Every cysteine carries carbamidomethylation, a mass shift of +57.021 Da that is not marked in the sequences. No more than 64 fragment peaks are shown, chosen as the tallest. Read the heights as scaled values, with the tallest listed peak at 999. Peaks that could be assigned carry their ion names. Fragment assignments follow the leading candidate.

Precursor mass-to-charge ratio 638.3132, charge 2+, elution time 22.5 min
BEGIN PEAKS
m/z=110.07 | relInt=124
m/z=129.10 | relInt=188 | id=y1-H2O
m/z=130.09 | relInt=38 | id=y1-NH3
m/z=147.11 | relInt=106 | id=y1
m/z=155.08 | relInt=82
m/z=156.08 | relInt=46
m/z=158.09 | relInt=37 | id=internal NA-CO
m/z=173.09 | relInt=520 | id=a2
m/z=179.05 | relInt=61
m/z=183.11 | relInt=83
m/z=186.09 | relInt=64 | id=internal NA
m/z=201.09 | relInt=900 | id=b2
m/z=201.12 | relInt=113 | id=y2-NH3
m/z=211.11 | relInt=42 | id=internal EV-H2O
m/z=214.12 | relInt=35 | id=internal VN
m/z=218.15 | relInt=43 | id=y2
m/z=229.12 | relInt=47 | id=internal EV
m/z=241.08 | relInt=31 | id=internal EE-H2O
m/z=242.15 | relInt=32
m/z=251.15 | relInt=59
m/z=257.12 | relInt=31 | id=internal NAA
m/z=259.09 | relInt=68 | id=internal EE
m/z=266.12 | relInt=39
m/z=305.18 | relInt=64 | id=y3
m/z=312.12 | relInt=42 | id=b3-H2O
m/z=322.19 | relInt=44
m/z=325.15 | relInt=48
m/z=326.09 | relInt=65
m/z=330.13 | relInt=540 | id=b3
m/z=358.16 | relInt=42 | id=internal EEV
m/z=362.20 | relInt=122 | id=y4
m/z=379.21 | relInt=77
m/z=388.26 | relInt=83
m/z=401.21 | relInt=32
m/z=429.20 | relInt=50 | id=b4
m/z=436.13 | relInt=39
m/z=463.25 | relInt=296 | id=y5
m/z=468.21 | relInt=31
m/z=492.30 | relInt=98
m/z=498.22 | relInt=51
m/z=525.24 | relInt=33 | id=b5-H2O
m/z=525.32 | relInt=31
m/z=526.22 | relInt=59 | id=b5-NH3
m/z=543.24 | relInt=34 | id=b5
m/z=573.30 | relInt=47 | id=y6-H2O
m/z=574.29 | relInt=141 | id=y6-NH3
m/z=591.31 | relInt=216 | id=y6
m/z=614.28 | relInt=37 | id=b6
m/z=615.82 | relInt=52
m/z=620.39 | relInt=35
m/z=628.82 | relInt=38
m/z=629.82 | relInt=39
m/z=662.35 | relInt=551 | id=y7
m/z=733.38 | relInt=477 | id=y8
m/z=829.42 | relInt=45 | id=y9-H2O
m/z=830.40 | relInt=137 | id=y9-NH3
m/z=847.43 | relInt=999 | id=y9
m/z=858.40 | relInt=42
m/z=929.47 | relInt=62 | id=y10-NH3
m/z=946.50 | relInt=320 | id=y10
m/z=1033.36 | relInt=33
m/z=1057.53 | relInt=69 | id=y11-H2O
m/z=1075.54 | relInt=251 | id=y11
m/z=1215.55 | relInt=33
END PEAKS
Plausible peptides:
  AEEVNAAQTGSAK, 0.99
Formula: C51H86N16O22
Precursor mass error: +1.2 ppm
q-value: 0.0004
Organism: Danio rerio
Precursor neutral mass: 1274.612 Da
Specificity: one end was not made by the enzyme
Stretches of unproven order: A1-E2

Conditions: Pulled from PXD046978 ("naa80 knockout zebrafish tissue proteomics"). The analysed material came from Danio rerio. Sample details: material: gut; genotype: wild type. Peptides were generated by digestion with trypsin. Mass spectrometer Orbitrap Exploris 480, fragmentation HCD.